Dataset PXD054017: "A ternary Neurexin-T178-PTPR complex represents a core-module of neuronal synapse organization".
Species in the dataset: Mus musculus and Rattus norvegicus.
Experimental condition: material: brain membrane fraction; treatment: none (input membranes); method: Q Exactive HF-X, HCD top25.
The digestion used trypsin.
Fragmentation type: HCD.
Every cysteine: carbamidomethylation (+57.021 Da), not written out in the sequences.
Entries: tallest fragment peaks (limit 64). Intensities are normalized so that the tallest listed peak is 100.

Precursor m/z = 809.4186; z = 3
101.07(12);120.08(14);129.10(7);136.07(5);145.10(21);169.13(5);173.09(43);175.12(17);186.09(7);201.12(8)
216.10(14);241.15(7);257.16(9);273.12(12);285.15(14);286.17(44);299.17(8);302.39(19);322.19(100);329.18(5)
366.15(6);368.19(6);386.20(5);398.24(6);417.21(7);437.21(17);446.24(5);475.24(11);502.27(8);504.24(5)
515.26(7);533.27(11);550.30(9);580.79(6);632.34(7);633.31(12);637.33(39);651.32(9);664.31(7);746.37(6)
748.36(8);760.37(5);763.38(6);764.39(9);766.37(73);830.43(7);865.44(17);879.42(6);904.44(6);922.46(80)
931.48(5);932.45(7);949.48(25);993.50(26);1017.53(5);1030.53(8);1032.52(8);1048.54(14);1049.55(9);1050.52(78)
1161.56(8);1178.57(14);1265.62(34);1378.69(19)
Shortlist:
#1 TAIMSFINAVLSQGAGVESLDFR (0.99)
PTMs: none; Formula: C107H172N28O34S; Calculated mass: 2425.2311 Da; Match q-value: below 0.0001; Precursor neutral mass: 2425.234 Da; Order not fixed by the main ion series: T1-A2, N8-A9
Fragment assignments: 101.07 imm(Q) | 120.08 imm(F) | 145.10 a2 | 173.09 b2 | 175.12 y1 | 186.09 int. NA | 201.12 int. LS | 216.10 int. SQ | 273.12 int. SQG | 285.15 int. NAV | 286.17 b3 | 299.17 int. INA | 322.19 y2 | 329.18 int. LSQ | 366.15 int. MSF | 386.20 int. LSQG | 398.24 int. INAV | 417.21 b4 | 437.21 y3 | 446.24 int. FINA | 504.24 b5 | 533.27 y4-NH3 | 550.30 y4 | 580.79 y11-H2O++ | 633.31 y12++ | 637.33 y5 | 651.32 b6 | 748.36 y6-H2O | 764.39 b7 | 766.37 y6 | 865.44 y7 | 922.46 y8 | 932.45 b9-NH3 | 949.48 b9 | 993.50 y9 | 1030.53 b10-H2O | 1048.54 b10 | 1049.55 b10 M+1 | 1050.52 y10 | 1161.56 y11-NH3 | 1178.57 y11 | 1265.62 y12 | 1378.69 y13